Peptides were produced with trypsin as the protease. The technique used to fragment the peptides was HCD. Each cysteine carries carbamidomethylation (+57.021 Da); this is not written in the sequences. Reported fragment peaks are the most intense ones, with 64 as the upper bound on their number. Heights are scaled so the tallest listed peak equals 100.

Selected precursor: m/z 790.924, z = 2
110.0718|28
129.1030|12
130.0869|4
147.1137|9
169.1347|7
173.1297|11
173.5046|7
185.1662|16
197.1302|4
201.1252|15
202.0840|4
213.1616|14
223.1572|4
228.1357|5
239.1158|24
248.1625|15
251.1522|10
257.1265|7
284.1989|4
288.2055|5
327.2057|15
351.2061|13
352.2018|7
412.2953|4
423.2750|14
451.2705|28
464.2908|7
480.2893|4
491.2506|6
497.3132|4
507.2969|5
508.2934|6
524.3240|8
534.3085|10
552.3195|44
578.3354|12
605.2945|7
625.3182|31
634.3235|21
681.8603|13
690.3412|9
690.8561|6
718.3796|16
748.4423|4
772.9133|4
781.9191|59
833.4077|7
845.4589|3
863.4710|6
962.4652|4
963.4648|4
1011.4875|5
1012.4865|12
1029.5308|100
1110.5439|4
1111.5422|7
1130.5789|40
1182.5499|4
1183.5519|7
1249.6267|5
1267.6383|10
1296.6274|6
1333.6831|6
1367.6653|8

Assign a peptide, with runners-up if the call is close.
{"SLLHTPVDLNNETK": "99%"}

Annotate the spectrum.
immonium H = 110.0718, y1-18 = 129.1030, y1-17 = 130.0869, y1 = 147.1137, internal-PV-28 = 169.1347, a2 = 173.1297, internal-PV = 197.1302, b2 = 201.1252, internal-LH-28 = 223.1572, internal-LN = 228.1357, internal-HT = 239.1158, y2 = 248.1625, internal-LH = 251.1522, internal-LHT = 352.2018, a4 = 423.2750, b4 = 451.2705, y4 = 491.2506, a5 = 524.3240, b5-18 = 534.3085, b5 = 552.3195, y5 = 605.2945, y11-18^2 = 625.3182, y11^2 = 634.3235, y12-18^2 = 681.8603, y6 = 718.3796, b7 = 748.4423, precursor-18^2 = 781.9191, y7 = 833.4077, b8-18 = 845.4589, b8 = 863.4710, y9 = 1029.5308, y10 = 1130.5789, y11-18 = 1249.6267, y11 = 1267.6383, b12 = 1333.6831